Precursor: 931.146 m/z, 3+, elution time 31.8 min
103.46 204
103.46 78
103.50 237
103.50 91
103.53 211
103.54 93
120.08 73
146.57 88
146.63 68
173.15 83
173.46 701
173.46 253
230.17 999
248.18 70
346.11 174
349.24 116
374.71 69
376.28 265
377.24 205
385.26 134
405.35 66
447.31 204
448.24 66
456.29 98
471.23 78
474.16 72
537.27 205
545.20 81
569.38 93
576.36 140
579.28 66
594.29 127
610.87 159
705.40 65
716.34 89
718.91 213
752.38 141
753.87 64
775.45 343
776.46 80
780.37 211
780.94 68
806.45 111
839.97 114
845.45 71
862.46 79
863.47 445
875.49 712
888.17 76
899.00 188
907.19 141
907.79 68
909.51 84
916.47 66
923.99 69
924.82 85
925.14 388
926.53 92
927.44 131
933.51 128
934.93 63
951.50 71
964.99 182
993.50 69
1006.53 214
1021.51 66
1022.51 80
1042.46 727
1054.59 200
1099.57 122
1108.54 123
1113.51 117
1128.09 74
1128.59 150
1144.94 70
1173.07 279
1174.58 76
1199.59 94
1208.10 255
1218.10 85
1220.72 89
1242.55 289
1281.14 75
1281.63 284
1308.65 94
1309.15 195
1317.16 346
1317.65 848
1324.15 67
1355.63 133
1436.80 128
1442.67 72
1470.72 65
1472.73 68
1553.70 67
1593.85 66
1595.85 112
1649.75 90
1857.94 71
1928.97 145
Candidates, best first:
1) [TMT6plex]-FC[Carbamidomethyl]GWFDAELSEK[TMT6plex]GTEEAK[TMT6plex] (prob. 0.99)
Monoisotopic mass: 2790.4143 Da; Matched intensity: 53%; Backbone bonds with an ion: 17 of 17; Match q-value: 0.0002; Protein match: Phosphoglycerate mutase 2 (PGAM2, P15259); Taxon: Homo sapiens
Peaks accounted for:
120.08 → immonium F
230.17 → intact tag
349.24 → a(1)
376.28 → y(1)
377.24 → b(1)
447.31 → y(2)
537.27 → b(2)
576.36 → y(3)
594.29 → b(3)
610.87 → y(7)++
705.40 → y(4)
718.91 → y(9)++
752.38 → a(4)
775.45 → y(10)++
780.37 → b(4)
806.45 → y(5)
839.97 → y(11)++
845.45 → y(6)-H2O
863.47 → y(6)
875.49 → y(12)++
923.99 → y(13)-H2O++
925.14 → precursor-H2O+++
927.44 → b(5)
964.99 → b(12)++
993.50 → b(13)++
1006.53 → y(14)++
1042.46 → b(6)
1099.57 → y(15)++
1108.54 → b(15)++
1113.51 → b(7)
1128.09 → y(16)++
1128.59 → y(16)++ isotope
1173.07 → b(16)++
1208.10 → y(17)++
1220.72 → y(7)
1242.55 → b(8)
1355.63 → b(9)
1436.80 → y(9)
1442.67 → b(10)
1553.70 → b(11)-H2O
1928.97 → b(12)

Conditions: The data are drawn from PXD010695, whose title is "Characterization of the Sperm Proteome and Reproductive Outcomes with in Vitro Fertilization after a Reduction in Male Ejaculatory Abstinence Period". The sample derives from Homo sapiens. Experimental condition: material: sperm from semen; clinical group: normal. The digestion used trypsin. MS2 spectra: HCD, acquired on Orbitrap Fusion.